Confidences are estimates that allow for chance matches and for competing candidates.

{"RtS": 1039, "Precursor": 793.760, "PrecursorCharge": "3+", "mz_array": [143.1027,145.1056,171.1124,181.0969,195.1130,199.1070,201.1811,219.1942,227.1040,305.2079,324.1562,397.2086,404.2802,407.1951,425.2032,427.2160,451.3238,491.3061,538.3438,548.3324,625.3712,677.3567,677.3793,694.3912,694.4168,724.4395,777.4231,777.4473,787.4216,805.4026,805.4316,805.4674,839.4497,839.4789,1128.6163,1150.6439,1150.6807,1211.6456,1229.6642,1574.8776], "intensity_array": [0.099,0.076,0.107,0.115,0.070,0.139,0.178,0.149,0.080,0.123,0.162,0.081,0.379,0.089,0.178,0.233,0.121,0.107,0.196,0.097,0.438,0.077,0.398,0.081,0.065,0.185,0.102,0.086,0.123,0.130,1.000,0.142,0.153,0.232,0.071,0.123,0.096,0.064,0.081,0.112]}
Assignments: {"451.32": "y1 +K[iTRAQ8plex]", "538.34": "y2 +S", "625.37": "y3 +S", "724.44": "y4 +V", "839.48": "y5 +D", "1150.64": "y8 +PTI", "1574.88": "y12", "404.28": "b1 +[iTRAQ8plex]-V", "491.31": "b2 +S", "548.33": "b3 +G", "677.38": "b4 +E", "805.43": "b5 +Q", "787.42": "b5-H2O", "171.11": "TP-CO internal", "181.10": "TP-H2O internal", "195.11": "PP internal", "199.11": "TP internal", "324.16": "PPE internal", "425.20": "PPET internal", "427.22": "PTID internal"}
Top candidate: [iTRAQ8plex]-VSGEQPPETPTIDVSSK[iTRAQ8plex], almost certain, 99%
Mods: an iTRAQ 8-plex tag on the N-terminus and an iTRAQ 8-plex tag on K17 | Chemical formula: C89[13C]14H171N25[15N]2O36 | Explained intensity: 69% | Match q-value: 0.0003 | From protein: UDP-glucuronate decarboxylase (Ahy_A03g016988, A0A445E4X9) | Precursor neutral mass: 2378.258 Da

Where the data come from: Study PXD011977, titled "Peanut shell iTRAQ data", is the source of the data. The biological source of the sample is Arachis hypogaea. Conditions of this sample: run type: fraction series; material: shell; extract: high-pH reversed-phase peptide fraction; itraq channels: mixed treatment conditions. Proteins were subjected to digestion with trypsin. Tandem mass spectra were obtained on TripleTOF 5600.